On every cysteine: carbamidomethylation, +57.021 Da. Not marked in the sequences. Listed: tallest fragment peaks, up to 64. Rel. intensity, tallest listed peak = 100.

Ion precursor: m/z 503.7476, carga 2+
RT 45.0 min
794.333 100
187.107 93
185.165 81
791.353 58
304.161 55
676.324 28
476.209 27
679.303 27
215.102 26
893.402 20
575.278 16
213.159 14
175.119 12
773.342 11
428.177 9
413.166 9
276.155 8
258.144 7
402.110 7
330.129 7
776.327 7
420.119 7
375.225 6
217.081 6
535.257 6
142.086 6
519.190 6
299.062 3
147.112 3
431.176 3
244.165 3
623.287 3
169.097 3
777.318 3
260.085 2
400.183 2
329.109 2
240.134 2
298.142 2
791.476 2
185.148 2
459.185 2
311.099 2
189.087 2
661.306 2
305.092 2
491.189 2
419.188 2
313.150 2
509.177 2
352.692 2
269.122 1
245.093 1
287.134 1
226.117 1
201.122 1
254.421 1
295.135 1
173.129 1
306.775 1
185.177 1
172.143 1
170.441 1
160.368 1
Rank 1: LVDGSCVEK
Chance of being right: 99%
PTMs: only the fixed ones; Formula: C41H71N11O16S; Theoretical neutral mass: 1005.4801 Da; Mass error: +0.5 ppm; Share of listed intensity explained: 40%; Bond coverage: 7 of 8; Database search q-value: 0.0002; Neutral mass: 1005.481 Da; Order not fixed by the main ion series: G4-S5
Fragment ions: 147.11: y1, 185.17: a2, 213.16: b2, 258.14: y2-18, 260.09: DGS internal, 276.16: y2, 305.09: GSC internal, 375.23: y3, 420.12: DGSC internal, 535.26: y4, 679.30: y6, 776.33: y7-18, 794.33: y7, 893.40: y8

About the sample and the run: Conditions of this sample: organism: Bdellovibrio bacteriovorus; material: cells; extract: whole cell extract; method: Q Exactive, HCD, 120 min gradient. Digestion enzyme: trypsin. The peptide ions were fragmented by HCD.